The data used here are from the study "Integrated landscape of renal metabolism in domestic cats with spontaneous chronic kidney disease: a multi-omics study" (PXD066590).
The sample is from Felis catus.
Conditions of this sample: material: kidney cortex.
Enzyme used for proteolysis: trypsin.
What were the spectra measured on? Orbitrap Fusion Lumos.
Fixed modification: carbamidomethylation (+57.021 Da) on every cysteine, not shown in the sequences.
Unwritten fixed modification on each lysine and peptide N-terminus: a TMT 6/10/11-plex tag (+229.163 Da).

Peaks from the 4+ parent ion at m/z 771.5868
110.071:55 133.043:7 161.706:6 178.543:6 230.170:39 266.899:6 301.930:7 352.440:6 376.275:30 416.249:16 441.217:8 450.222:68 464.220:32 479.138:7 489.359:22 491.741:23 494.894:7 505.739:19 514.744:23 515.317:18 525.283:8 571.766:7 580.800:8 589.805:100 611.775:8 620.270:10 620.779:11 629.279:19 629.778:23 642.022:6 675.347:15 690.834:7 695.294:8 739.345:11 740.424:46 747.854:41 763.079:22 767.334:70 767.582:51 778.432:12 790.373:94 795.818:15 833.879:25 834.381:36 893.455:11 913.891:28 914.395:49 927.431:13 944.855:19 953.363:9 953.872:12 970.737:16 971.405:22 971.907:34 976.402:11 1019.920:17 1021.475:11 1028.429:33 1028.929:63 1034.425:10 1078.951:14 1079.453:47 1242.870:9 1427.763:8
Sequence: WVCDHTNDCGDNSDERDCELK (99%)
Modified residues: only the fixed ones
Monoisotopic mass: 3082.3221 Da
Explained intensity: 75%
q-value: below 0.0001
Species: Felis catus
Measured neutral mass: 3082.318 Da
Stretches of unproven order: G10-D11, S13-D14, C18-E19
What each peak is:
110.071 55 immonium H
133.043 7 immonium C(cam)
161.706 6 n/a
178.543 6 n/a
230.170 39 tag ion
266.899 6 n/a
301.930 7 n/a
352.440 6 n/a
376.275 30 y1
416.249 16 b1
441.217 8 n/a
450.222 68 n/a
464.220 32 b5^2
479.138 7 n/a
489.359 22 y2
491.741 23 n/a
494.894 7 n/a
505.739 19 b6-H2O^2
514.744 23 b6^2
515.317 18 b2
525.283 8 y6^2
571.766 7 b7^2
580.800 8 y7-H2O^2
589.805 100 y7^2
611.775 8 n/a
620.270 10 b8-H2O^2
620.779 11 n/a
629.279 19 b8^2
629.778 23 b8^2 iso1
642.022 6 n/a
675.347 15 b3
690.834 7 y9^2
695.294 8 n/a
739.345 11 y10-NH3^2
740.424 46 n/a
747.854 41 y10^2
763.079 22 n/a
767.334 70 precursor-NH3^4
767.582 51 precursor-NH3^4 iso1
778.432 12 y4
790.373 94 b4
795.818 15 n/a
833.879 25 y12^2
834.381 36 y12^2 iso1
893.455 11 y5
913.891 28 y13^2
914.395 49 y13^2 iso1
927.431 13 b5
944.855 19 b14-NH3^2
953.363 9 b14^2
953.872 12 b14^2 iso1
970.737 16 n/a
971.405 22 y14^2
971.907 34 y14^2 iso1
976.402 11 n/a
1019.920 17 y15-NH3^2
1021.475 11 n/a
1028.429 33 y15^2
1028.929 63 y15^2 iso1
1034.425 10 n/a
1078.951 14 y16^2
1079.453 47 n/a
1242.870 9 n/a
1427.763 8 n/a